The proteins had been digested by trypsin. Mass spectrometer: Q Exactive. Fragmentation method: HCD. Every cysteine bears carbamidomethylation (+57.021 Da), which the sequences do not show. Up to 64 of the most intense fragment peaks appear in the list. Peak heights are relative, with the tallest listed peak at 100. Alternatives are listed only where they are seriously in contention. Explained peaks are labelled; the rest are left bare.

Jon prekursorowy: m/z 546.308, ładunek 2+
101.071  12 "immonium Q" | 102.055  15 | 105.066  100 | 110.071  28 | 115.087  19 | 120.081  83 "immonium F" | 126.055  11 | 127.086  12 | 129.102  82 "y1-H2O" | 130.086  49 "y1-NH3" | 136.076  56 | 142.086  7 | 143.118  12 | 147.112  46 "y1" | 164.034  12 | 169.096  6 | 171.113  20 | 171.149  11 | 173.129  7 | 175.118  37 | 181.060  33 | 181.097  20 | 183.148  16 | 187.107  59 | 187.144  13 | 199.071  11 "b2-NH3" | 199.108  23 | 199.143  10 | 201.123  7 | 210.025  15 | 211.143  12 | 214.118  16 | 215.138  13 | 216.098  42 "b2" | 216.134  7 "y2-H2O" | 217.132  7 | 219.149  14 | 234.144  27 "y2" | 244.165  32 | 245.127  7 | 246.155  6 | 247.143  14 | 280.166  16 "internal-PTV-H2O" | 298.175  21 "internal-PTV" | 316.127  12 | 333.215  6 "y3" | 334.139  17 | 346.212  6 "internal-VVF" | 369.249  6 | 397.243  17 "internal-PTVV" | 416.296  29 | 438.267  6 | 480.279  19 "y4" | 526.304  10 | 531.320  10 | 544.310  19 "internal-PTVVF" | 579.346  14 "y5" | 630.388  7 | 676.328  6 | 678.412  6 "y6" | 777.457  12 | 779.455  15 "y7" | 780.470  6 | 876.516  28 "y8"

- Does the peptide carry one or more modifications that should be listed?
  No.

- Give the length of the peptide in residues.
  The peptide is 10 residues long.

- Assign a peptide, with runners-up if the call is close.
  SQPTVVFVSK
Estimated confidence: very high
Could also be: nothing close

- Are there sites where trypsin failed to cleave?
  No missed sites.

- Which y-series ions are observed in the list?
  y1, y2, y3, y4, y5, y6, y7 and y8.